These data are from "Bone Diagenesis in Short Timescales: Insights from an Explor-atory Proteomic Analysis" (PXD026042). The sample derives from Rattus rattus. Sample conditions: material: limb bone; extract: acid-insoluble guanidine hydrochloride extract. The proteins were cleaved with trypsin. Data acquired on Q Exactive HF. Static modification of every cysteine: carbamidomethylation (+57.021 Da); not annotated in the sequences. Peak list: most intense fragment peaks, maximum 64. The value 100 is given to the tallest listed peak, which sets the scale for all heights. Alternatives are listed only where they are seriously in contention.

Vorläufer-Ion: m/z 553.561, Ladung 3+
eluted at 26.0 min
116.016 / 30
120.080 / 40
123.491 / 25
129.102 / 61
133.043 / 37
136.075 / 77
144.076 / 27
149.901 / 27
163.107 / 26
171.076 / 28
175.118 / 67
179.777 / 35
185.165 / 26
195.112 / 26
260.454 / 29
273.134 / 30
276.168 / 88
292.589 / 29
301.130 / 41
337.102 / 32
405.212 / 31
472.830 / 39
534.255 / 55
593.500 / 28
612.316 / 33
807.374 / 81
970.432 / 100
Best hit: NGGCYHYCLEETR
Certainty: 99%
Modified residues: only the fixed ones
Chemical formula: C68H99N21O24S2
Matched intensity: 55%
Bonds covered: 6 of 12
Neutral mass: 1657.661 Da
Peak identities:
y1	175.118
y2	276.168
y3	405.212
y4	534.255
y6	807.374
y7	970.432
a2	144.076
internal YH-CO	273.134
internal YH	301.130
immonium C(cam)	133.043
immonium Y	136.075